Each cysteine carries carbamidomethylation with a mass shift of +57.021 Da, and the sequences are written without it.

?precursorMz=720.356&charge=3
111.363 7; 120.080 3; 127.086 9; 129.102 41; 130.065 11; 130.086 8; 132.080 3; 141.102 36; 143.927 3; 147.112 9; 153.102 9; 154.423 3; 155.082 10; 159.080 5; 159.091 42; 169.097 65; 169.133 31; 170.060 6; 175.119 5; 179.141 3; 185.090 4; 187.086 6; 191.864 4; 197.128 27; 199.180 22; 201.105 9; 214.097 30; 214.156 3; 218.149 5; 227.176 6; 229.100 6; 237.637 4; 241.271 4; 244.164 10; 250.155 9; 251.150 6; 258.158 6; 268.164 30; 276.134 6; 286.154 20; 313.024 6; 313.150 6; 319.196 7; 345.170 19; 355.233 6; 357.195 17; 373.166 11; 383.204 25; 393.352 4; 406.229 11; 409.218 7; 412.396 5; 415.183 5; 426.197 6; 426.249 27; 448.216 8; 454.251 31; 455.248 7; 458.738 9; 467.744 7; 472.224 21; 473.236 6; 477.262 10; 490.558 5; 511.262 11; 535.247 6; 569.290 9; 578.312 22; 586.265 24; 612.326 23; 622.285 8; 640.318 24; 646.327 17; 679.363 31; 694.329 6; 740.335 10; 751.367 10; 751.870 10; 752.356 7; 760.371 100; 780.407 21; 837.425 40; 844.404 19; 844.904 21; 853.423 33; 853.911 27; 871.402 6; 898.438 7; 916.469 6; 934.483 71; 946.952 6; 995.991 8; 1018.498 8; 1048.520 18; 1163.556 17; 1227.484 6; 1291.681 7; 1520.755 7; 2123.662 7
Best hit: APVWWPMKDNPGTTTASTAK
Match probability: 99%
Competing matches: none in contention
Calculated mass: 2158.0517 Da | Explained intensity: 69% | Protein match: Four and a half LIM domains protein 1 (FHL1, Q13642) | Protein positions: 301-320 | Protein's organism: Homo sapiens | Order taken from the database: A1-P2, P6-M7
Peak annotations:
- y15++, 760.371
- y10+, 934.483
- b2+, 169.097
- Imm-W, 159.091
- y1-H2O+, 129.102
- y9+, 837.425
- a2+, 141.102
- int(PV-CO), 169.133
- y7+, 679.363
- b3+, 268.164
- int(PV), 197.128
- int(PVW), 383.204
- b5+, 640.318
- int(PMKDN), 586.265
- a5+, 612.326
- y6+, 578.312
- y16-NH3++, 844.904
- int(PMKD), 472.224
- y8+, 780.407
- int(VW), 286.154
- int(WW-CO), 345.170
- y16-H2O++, 844.404
- y11+, 1048.520
- int(PMK), 357.195
- y13++, 646.327
- y12+, 1163.556
- int(WW), 373.166
- y4+, 406.229
- y5+, 477.262
- y15-H2O++ iso1, 751.870
- int(PG), 155.082
- y15-H2O++, 751.367
- int(PG-CO), 127.086
- int(PM-CO), 201.105
- y10-H2O++, 458.738
- y1+, 147.112
- int(PVWW), 569.290
- b3-H2O+, 250.155
- y18++, 995.991
- y1-NH3+, 130.086
- y10++, 467.744
- y3+, 319.196
- int(PM), 229.100
- int(VW-CO), 258.158
- y10-H2O+, 916.469
- y2+, 218.149

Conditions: Organism of origin: Homo sapiens. Protein cleavage by trypsin. The fragments were produced by HCD.